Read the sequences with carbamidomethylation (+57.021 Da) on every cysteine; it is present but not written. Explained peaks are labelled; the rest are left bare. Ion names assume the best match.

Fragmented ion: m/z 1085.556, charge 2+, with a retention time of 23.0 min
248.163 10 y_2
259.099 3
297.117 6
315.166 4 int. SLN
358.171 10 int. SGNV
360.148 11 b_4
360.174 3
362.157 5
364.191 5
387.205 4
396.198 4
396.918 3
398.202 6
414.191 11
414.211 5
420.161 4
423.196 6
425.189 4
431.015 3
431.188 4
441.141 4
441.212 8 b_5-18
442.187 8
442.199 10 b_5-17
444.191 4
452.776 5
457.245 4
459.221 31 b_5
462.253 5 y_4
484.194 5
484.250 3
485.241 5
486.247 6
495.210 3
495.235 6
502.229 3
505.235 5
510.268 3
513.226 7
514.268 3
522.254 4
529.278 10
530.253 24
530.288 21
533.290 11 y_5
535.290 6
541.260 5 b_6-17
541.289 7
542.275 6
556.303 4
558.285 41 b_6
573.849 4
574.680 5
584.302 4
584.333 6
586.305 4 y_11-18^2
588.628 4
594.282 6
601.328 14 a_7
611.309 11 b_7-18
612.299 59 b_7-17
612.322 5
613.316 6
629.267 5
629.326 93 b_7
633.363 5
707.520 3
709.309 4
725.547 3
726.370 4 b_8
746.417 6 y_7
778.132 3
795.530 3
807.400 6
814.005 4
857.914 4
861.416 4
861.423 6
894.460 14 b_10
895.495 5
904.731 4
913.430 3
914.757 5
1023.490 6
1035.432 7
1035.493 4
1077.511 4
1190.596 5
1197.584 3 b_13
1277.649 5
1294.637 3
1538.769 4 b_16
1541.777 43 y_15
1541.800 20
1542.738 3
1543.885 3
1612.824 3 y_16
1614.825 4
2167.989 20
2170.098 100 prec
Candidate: TSGNVVAPPASESLNNVAVDTK (almost certain)
PTMs: none
Calculated mass: 2169.0913 Da
Matched intensity: 54%
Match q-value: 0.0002
Observed mass: 2169.097 Da

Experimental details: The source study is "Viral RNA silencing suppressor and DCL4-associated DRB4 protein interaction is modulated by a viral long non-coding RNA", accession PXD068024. Organism(s): Nicotiana benthamiana. Proteolytic enzyme: trypsin.